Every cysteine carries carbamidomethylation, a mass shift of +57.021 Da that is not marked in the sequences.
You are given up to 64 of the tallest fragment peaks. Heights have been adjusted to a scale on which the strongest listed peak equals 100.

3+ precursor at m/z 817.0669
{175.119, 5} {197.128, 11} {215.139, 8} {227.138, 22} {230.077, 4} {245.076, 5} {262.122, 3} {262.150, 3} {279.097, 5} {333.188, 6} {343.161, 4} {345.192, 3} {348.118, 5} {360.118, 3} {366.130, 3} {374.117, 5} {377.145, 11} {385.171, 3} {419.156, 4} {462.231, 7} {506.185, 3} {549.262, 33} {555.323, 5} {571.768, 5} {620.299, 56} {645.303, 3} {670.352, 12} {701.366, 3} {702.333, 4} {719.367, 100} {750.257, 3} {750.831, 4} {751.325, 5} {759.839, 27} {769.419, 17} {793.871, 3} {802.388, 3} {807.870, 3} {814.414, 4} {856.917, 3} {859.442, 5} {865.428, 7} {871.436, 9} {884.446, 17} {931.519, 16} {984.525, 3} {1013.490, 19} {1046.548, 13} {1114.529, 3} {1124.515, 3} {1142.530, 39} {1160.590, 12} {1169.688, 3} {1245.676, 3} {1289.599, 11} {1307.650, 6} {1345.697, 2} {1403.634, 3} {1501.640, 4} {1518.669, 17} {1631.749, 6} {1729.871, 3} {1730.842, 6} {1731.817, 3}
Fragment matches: {"y1 +R": 175.12, "y2 +S": 262.15, "y3 +A": 333.19, "y4 +E": 462.23, "y5 +S": 549.26, "y6 +A": 620.30, "y7 +V": 719.37, "y9 +LV": 931.52, "y10 +D": 1046.55, "y11 +N": 1160.59, "y12 +F": 1307.65, "b5": 555.32, "b6 +D": 670.35, "b7 +V": 769.42, "b8 +D": 884.45, "b9 +E": 1013.49, "b10 +E": 1142.53, "b10++": 571.77, "b11 +F": 1289.60, "b11++": 645.30, "b12 +N": 1403.63, "b13 +D": 1518.67, "b13++": 759.84, "b14 +L": 1631.75, "b10-H2O": 1124.52, "b13-NH3": 1501.64, "b13-H2O++": 750.83, "b13-NH3++": 751.33, "b14-NH3++": 807.87, "b15-H2O++": 856.92, "a10": 1114.53, "int(ND)": 230.08, "int(DE)": 245.08, "int(NDL)": 343.16, "int(DEE)": 374.12, "int(FND)": 377.15, "int(EFND)": 506.19}
Hits:
  IRGIDDVDEEFNDLVVASEASR (99%)
Modified residues: none | Chemical formula: C103H165N29O40 | Precursor error: +0.8 ppm | Neutral mass: 2448.179 Da | Residues whose order the peaks leave open: I1-D5

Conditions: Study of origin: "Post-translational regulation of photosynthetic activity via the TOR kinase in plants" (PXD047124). The analysed material came from Nicotiana benthamiana. Conditions of this sample: material: leaf; treatment: biotin labelling; extract: streptavidin enrichment of biotinylated proteins. Protease used: trypsin. These are HCD spectra acquired on Q Exactive.